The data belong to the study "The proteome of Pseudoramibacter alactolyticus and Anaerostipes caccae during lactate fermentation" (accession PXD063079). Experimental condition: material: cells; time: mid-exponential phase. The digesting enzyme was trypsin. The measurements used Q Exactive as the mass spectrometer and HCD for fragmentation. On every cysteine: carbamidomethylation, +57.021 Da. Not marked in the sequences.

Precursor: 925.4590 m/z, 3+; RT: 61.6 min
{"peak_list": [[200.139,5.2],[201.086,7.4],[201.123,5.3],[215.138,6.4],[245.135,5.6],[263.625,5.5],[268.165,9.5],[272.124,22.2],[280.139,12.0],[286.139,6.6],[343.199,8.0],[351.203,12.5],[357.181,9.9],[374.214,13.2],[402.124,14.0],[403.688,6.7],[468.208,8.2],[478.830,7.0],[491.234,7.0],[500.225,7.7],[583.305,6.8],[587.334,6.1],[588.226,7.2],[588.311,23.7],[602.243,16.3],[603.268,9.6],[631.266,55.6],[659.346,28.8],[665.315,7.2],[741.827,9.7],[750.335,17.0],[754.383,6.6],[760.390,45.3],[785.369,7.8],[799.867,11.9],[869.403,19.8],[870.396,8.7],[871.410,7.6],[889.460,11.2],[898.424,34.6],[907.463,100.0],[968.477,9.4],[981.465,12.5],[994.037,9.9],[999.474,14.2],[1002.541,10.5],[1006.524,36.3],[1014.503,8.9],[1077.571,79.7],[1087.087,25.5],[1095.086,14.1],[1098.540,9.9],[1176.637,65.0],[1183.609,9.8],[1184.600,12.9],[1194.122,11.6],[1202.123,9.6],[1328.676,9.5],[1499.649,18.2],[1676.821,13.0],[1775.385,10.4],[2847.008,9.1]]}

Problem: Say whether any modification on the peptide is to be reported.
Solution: No modifications to list.

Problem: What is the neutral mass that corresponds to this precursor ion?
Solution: The value is 2773.355 Da, the product of (m/z − 1.00728) and 3.

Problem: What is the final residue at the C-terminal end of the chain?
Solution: Arginine [R].

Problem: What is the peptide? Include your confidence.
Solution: AHAYGMPGITVDGNDVVAVFTAVDQAR
Reliability: near certain, 99%

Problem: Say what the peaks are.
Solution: internal-TV at 201.123; internal-IT at 215.138; internal-PGI at 268.165; internal-VDG at 272.124; b3 at 280.139; internal-AVD at 286.139; y3 at 374.214; internal-DGND at 402.124; b10-H2O++ at 491.234; b5 at 500.225; internal-PGITVD at 583.305; y5 at 588.311; a6 at 603.268; b6 at 631.266; y6 at 659.346; b15-NH3++ at 741.827; b15++ at 750.335; y7 at 760.390; b16++ at 799.867; y8-H2O at 889.460; b9 at 898.424; y8 at 907.463; b10-H2O at 981.465; b10 at 999.474; y9 at 1006.524; y10 at 1077.571; b11 at 1098.540; y11 at 1176.637; b15 at 1499.649; y16 at 1676.821

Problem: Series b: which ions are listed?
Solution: b3, b5, b6, b9, b10, b11, b15 and b16.

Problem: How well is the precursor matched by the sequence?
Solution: The calculated m/z comes out at 925.4571, for an error of +2.1 ppm.

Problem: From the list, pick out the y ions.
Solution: y3, y5, y6, y7, y8, y9, y10, y11 and y16.

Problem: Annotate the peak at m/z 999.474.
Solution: m/z 999.474 corresponds to b10, i.e. the first 10 residues (AHAYGMPGIT), charge 1+.